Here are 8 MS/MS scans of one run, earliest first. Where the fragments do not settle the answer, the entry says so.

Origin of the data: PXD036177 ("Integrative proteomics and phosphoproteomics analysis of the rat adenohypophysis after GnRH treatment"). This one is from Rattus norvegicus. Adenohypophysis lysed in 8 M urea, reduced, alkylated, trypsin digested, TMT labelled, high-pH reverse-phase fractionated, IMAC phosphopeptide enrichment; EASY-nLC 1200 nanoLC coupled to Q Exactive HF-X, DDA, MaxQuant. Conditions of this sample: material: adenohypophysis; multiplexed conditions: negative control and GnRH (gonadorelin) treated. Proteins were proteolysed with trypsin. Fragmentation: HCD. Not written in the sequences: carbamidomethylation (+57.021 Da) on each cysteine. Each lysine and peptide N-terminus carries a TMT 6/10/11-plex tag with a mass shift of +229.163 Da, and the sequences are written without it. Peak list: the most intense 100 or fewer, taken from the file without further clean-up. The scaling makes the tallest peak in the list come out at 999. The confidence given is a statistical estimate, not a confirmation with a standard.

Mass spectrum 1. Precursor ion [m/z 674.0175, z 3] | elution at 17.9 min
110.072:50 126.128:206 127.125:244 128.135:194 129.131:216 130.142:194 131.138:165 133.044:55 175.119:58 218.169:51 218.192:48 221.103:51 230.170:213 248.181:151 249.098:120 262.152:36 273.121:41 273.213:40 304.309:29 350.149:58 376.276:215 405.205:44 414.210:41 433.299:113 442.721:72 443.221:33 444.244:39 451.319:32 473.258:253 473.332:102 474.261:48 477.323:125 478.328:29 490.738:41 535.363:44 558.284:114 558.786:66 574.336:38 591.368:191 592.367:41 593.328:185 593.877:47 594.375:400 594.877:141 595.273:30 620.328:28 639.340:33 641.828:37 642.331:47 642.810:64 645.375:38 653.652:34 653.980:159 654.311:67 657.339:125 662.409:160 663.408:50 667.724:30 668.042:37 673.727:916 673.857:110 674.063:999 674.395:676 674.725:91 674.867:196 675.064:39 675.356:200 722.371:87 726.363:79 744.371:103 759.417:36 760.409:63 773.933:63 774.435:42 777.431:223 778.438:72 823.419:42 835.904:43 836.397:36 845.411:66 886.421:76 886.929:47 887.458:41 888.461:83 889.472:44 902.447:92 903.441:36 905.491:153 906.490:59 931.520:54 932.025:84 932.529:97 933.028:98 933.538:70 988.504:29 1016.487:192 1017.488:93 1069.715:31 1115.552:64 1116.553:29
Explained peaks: [(126.128, "tag reporter"), (127.125, "tag reporter"), (128.135, "tag reporter"), (129.131, "tag reporter"), (130.142, "tag reporter"), (131.138, "tag reporter"), (230.170, "cleaved tag"), (273.121, "internal-TGN"), (376.276, "y1"), (444.244, "y6-H2O^2"), (473.258, "b3"), (474.261, "b3 13C"), (477.323, "y2"), (478.328, "y2 13C"), (574.336, "y3-NH3"), (591.368, "y3"), (592.367, "y3 13C"), (639.340, "b5-H2O"), (645.375, "y4-NH3"), (657.339, "b5"), (662.409, "y4"), (663.408, "y4 13C"), (726.363, "b6-H2O"), (744.371, "b6"), (759.417, "y5-H2O"), (760.409, "y5-NH3"), (777.431, "y5"), (778.438, "y5 13C"), (845.411, "b7"), (888.461, "y6-NH3"), (889.472, "y6-NH3 13C"), (902.447, "b8"), (905.491, "y6"), (906.490, "y6 13C"), (1016.487, "b9"), (1017.488, "b9 13C"), (1115.552, "b10"), (1116.553, "b10 13C")]
Candidate: DGAPSSTGNVQDANTK 0.99

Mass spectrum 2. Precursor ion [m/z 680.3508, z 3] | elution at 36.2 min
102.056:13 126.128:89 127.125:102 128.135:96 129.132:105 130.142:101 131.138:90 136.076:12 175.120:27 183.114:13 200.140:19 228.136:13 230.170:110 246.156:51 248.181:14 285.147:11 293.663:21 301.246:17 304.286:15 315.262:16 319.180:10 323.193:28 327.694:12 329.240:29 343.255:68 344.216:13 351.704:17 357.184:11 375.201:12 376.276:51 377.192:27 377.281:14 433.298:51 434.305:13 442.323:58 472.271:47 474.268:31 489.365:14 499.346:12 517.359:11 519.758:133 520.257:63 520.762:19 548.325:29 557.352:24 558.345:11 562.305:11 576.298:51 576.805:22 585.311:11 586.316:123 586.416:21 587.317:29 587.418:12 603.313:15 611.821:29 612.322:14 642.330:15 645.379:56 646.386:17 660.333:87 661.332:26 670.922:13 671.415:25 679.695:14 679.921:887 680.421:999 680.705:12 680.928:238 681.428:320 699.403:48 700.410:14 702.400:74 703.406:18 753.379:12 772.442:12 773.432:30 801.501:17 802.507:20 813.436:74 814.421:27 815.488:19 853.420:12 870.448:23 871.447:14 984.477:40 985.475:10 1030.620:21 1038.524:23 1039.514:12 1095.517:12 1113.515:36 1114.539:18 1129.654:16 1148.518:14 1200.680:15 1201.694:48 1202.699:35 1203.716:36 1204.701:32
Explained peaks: [(102.056, "imm. E"), (126.128, "tag reporter"), (127.125, "tag reporter"), (128.135, "tag reporter"), (129.132, "tag reporter"), (130.142, "tag reporter"), (131.138, "tag reporter"), (175.120, "y1"), (230.170, "cleaved tag"), (246.156, "y2"), (344.216, "b1"), (357.184, "y3-H2O"), (375.201, "y3"), (472.271, "b2"), (474.268, "y4"), (585.311, "y5-H2O"), (586.316, "b3"), (587.317, "b3 13C"), (603.313, "y5"), (642.330, "y6-H2O"), (660.333, "y6"), (661.332, "y6 13C"), (699.403, "b4"), (700.410, "b4 13C"), (773.432, "y7"), (813.436, "b5"), (853.420, "y8-NH3"), (870.448, "y8"), (871.447, "y8 13C"), (984.477, "y9"), (985.475, "y9 13C"), (1038.524, "b7-NH3"), (1095.517, "y10-H2O"), (1113.515, "y10")]
Candidate: NQNINLENN(-17.03)LGEVEAR 0.65 / NQNINLEN(-17.03)NLGEVEAR 0.10

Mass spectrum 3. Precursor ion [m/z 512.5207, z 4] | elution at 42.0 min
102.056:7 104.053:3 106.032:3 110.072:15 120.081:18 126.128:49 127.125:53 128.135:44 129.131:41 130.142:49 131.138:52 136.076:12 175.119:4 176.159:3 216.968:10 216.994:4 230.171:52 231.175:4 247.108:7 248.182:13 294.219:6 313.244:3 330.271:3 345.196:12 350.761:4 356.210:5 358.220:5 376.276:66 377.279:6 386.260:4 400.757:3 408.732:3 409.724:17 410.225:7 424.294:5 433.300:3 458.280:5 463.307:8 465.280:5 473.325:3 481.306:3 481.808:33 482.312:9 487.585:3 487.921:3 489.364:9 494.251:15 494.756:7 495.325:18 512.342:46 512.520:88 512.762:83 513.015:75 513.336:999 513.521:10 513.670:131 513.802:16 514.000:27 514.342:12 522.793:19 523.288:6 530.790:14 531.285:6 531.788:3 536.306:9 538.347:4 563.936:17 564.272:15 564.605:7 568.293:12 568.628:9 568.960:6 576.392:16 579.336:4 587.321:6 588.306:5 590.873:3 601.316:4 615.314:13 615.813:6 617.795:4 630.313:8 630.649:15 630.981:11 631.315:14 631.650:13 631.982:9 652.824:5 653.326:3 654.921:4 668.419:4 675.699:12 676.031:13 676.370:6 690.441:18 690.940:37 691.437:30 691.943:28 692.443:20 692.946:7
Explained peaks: none
Candidate: no reliable match

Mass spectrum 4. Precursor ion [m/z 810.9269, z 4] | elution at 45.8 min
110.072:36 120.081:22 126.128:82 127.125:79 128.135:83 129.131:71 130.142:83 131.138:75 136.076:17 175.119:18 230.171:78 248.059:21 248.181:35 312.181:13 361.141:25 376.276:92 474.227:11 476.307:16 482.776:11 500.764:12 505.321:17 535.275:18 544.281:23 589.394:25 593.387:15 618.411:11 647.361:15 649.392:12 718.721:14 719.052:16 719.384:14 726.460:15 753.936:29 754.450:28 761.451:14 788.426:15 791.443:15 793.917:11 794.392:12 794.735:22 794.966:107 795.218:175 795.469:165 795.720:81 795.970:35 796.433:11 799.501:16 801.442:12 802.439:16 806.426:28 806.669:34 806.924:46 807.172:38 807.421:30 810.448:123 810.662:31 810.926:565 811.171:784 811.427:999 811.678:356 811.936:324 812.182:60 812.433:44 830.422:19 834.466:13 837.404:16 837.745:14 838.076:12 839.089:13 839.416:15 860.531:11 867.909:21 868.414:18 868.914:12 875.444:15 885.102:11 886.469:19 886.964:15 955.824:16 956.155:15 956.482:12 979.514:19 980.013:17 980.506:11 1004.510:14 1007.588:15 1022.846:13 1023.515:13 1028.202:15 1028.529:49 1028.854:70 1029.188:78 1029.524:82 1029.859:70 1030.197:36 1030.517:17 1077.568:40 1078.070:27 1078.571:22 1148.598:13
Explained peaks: [(110.072, "imm. H"), (120.081, "imm. F"), (126.128, "tag reporter"), (127.125, "tag reporter"), (128.135, "tag reporter"), (129.131, "tag reporter"), (130.142, "tag reporter"), (131.138, "tag reporter"), (230.171, "cleaved tag"), (376.276, "y1"), (476.307, "b2"), (500.764, "b6^2"), (505.321, "y2"), (535.275, "b7-H2O^2"), (544.281, "b7^2"), (589.394, "b3"), (618.411, "y3"), (718.721, "y14^3"), (719.052, "y14^3 13C"), (719.384, "y14^3 13C2"), (726.460, "b4"), (753.936, "y8^2"), (794.392, "b16^3"), (806.426, "precursor-H2O^4"), (806.669, "precursor-NH3^4"), (806.924, "precursor-NH3^4 13C"), (807.172, "precursor-NH3^4 13C2"), (807.421, "precursor-NH3^4 13C3"), (810.926, "precursor^4"), (811.171, "precursor^4 13C"), (811.427, "precursor^4 13C2"), (811.678, "precursor^4 13C3"), (837.404, "b17^3"), (837.745, "b17^3 13C"), (838.076, "b17^3 13C2"), (839.089, "y17^3"), (839.416, "y17^3 13C"), (860.531, "y5"), (867.909, "b13^2"), (868.414, "b13^2 13C"), (868.914, "b13^2 13C2"), (886.469, "b5"), (979.514, "y12^2"), (980.013, "y12^2 13C"), (980.506, "y12^2 13C2"), (1077.568, "y14^2"), (1078.070, "y14^2 13C"), (1078.571, "y14^2 13C2")]
Candidate: FVIHCNSPVWGADKCEELLEK with a sodium ion in place of a proton (+21.982 Da) (unlocalised) 0.90

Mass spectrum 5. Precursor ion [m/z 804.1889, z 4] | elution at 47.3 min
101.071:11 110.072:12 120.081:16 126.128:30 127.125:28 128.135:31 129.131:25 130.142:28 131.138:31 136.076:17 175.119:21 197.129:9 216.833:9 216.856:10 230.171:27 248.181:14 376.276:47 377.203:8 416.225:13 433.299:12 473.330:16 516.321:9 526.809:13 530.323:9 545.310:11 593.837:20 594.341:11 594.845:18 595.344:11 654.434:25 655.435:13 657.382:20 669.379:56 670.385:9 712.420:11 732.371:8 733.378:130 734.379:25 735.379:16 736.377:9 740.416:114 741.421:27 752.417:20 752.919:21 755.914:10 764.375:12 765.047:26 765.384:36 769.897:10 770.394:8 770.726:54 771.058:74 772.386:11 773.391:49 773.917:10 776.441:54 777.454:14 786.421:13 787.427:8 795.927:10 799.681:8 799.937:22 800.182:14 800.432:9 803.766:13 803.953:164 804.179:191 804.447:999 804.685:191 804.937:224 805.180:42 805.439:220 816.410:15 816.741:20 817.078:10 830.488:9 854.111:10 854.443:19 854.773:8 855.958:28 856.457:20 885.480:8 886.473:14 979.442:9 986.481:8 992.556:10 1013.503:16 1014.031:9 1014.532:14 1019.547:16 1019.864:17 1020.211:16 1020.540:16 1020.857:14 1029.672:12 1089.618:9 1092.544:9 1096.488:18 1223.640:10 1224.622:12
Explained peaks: none
Candidate: no confident match

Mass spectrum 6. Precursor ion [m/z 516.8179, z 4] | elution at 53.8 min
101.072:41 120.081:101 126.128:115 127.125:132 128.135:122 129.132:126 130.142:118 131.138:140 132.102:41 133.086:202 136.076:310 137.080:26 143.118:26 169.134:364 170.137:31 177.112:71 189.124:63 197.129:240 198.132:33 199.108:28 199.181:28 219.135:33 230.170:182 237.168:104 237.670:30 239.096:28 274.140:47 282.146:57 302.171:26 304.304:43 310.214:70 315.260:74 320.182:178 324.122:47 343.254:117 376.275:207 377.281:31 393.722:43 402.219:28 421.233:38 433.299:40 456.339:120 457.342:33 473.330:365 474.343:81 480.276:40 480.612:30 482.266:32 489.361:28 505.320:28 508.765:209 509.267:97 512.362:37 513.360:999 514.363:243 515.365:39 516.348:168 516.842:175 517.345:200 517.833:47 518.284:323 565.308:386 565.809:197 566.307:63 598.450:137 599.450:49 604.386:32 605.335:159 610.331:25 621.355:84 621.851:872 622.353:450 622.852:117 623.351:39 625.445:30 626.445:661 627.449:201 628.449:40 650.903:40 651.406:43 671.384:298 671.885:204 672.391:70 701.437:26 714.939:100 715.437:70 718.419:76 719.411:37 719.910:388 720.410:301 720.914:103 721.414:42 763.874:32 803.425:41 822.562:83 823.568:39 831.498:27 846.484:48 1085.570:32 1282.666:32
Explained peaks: [(101.072, "imm. Q"), (126.128, "tag reporter"), (127.125, "tag reporter"), (128.135, "tag reporter"), (129.132, "tag reporter"), (130.142, "tag reporter"), (131.138, "tag reporter"), (136.076, "imm. Y"), (137.080, "imm. Y 13C"), (169.134, "internal-PV-CO"), (170.137, "internal-PV-CO 13C"), (197.129, "internal-PV"), (198.132, "internal-PV 13C"), (230.170, "cleaved tag"), (237.168, "y2^2"), (237.670, "y2^2 13C"), (310.214, "internal-IPV"), (315.260, "a1"), (343.254, "b1"), (376.275, "y1"), (377.281, "y1 13C"), (456.339, "b2"), (457.342, "b2 13C"), (473.330, "y2"), (508.765, "y6^2"), (509.267, "y6^2 13C"), (513.360, "b3"), (514.363, "b3 13C"), (515.365, "b3 13C2"), (565.308, "y7^2"), (565.809, "y7^2 13C"), (566.307, "y7^2 13C2"), (598.450, "a4"), (599.450, "a4 13C"), (621.851, "y8^2"), (622.353, "y8^2 13C"), (622.852, "y8^2 13C2"), (623.351, "y8^2 13C3"), (626.445, "b4"), (627.449, "b4 13C"), (628.449, "b4 13C2"), (671.384, "y9^2"), (671.885, "y9^2 13C"), (672.391, "y9^2 13C2"), (719.910, "y10^2"), (720.410, "y10^2 13C"), (720.914, "y10^2 13C2"), (721.414, "y10^2 13C3"), (822.562, "b6"), (823.568, "b6 13C")]
Candidate: ILGIPVIITEQYPK and a sodium ion in place of a proton (+21.982 Da), position not fixed by the fragments 0.90

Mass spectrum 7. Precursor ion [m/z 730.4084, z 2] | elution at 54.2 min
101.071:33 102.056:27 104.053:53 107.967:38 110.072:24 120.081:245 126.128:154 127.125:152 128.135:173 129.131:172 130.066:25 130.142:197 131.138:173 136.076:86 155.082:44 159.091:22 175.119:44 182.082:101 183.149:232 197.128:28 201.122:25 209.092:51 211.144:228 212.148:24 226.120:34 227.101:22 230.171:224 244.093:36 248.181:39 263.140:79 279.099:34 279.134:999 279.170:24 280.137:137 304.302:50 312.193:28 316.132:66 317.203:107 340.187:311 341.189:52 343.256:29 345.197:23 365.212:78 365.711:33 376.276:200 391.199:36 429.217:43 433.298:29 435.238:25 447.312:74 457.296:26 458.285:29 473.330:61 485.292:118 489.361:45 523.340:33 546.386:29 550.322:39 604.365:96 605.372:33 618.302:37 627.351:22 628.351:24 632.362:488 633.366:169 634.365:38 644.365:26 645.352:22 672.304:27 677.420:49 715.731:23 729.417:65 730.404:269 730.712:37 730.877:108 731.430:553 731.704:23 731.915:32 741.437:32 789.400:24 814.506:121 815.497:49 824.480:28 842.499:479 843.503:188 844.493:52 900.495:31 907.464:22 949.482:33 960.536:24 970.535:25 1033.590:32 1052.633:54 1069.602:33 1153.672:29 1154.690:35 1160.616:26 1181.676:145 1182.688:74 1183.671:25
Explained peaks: [(102.056, "imm. E"), (120.081, "imm. F"), (126.128, "tag reporter"), (127.125, "tag reporter"), (128.135, "tag reporter"), (129.131, "tag reporter"), (130.142, "tag reporter"), (131.138, "tag reporter"), (136.076, "imm. Y"), (182.082, "y1"), (183.149, "internal-PL-CO"), (209.092, "internal-EP-H2O"), (211.144, "internal-PL"), (212.148, "internal-PL 13C"), (227.101, "internal-EP"), (230.171, "cleaved tag"), (279.134, "y2"), (280.137, "y2 13C"), (317.203, "b1"), (340.187, "internal-PLE"), (341.189, "internal-PLE 13C"), (457.296, "a3"), (485.292, "b3"), (550.322, "internal-PLPLE"), (604.365, "a4"), (605.372, "a4 13C"), (632.362, "b4"), (633.366, "b4 13C"), (634.365, "b4 13C2"), (730.404, "precursor^2"), (814.506, "a6"), (824.480, "b6-H2O"), (842.499, "b6"), (843.503, "b6 13C"), (1052.633, "b8"), (1181.676, "b9"), (1182.688, "b9 13C")]
Candidate: SPAFPLPLEPY 0.99

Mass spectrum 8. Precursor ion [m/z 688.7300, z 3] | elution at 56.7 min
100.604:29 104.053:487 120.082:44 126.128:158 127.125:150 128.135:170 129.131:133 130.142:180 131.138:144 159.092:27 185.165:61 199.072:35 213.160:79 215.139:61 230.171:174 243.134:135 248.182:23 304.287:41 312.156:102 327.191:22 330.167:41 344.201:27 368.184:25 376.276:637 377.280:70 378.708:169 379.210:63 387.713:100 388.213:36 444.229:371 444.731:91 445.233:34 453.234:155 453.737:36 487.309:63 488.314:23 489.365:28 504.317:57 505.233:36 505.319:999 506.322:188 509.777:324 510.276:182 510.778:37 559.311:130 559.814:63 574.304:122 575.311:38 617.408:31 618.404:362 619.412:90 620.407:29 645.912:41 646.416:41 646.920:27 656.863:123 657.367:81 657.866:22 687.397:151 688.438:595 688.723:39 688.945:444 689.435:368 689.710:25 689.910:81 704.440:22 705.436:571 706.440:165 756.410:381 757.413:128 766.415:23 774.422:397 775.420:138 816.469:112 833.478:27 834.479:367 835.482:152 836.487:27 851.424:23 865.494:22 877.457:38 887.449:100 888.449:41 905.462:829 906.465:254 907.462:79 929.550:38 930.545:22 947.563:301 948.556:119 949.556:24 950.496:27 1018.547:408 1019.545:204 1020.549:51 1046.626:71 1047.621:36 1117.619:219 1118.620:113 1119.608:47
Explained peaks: [(104.053, "imm. M"), (126.128, "tag reporter"), (127.125, "tag reporter"), (128.135, "tag reporter"), (129.131, "tag reporter"), (130.142, "tag reporter"), (131.138, "tag reporter"), (185.165, "internal-LV-CO"), (213.160, "internal-LV"), (215.139, "internal-LE-CO"), (230.171, "cleaved tag"), (243.134, "internal-LE"), (312.156, "internal-LES-H2O"), (330.167, "internal-LES"), (344.201, "internal-MLV"), (376.276, "y1"), (377.280, "y1 13C"), (487.309, "y2-H2O"), (488.314, "y2-H2O 13C"), (505.319, "y2"), (506.322, "y2 13C"), (574.304, "b4"), (575.311, "b4 13C"), (618.404, "y3"), (619.412, "y3 13C"), (705.436, "y4"), (706.440, "y4 13C"), (756.410, "b6-H2O"), (757.413, "b6-H2O 13C"), (774.422, "b6"), (775.420, "b6 13C"), (816.469, "y5-H2O"), (834.479, "y5"), (835.482, "y5 13C"), (836.487, "y5 13C2"), (865.494, "y14-H2O^2"), (887.449, "b7-H2O"), (888.449, "b7-H2O 13C"), (905.462, "b7"), (906.465, "b7 13C"), (907.462, "b7 13C2"), (929.550, "y6-H2O"), (930.545, "y6-H2O 13C"), (947.563, "y6"), (1018.547, "b8"), (1019.545, "b8 13C"), (1020.549, "b8 13C2"), (1046.626, "y7"), (1047.621, "y7 13C"), (1117.619, "b9"), (1118.620, "b9 13C")]
Candidate: SAADLSMLVLESLEK 0.99